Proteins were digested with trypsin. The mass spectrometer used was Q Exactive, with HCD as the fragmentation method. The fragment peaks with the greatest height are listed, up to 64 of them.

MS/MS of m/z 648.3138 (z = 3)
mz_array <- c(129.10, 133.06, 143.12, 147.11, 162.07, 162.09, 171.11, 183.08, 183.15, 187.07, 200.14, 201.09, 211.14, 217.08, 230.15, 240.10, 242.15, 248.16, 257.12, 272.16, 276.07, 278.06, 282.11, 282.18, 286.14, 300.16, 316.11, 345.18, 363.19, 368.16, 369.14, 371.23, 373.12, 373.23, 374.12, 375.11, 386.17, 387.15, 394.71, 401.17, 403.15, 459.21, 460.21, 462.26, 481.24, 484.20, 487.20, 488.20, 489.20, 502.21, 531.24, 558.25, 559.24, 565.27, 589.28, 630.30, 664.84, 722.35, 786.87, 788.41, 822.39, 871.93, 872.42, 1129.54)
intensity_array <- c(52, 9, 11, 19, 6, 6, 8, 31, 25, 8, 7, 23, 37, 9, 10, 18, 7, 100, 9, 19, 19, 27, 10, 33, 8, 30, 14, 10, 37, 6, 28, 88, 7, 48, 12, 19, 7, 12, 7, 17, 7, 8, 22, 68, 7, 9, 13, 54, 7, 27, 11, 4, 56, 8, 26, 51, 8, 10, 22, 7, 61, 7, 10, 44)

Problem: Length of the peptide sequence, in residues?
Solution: It contains 18 residues.

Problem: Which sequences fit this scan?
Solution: [+42.0106]-SAVAEDAKPEDAKPESEK
P(correct): 0.99

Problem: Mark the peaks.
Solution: 147.11 y1, 363.19 y3, 589.28 y5, 394.71 y7^2+, 1129.54 y10, 565.27 y10^2+, 664.84 y12^2+, 722.35 y13^2+, 786.87 y14^2+, 822.39 y15^2+, 871.93 y16^2+, 201.09 b2, 300.16 b3, 129.10 y1-18, 345.18 y3-18, 286.14 y5-18^2+, 183.08 b2-18, 272.16 a3, 242.15 int. AVA, 316.11 int. AED, 387.15 int. AEDA, 872.42 y16^2+ isotope

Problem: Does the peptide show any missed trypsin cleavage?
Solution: Zero.

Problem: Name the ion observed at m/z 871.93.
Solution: Identity of m/z 871.93: y16^2+ - the last 16 residues (VAEDAKPEDAKPESEK), charge 2+.

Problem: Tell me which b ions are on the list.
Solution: b2 and b3.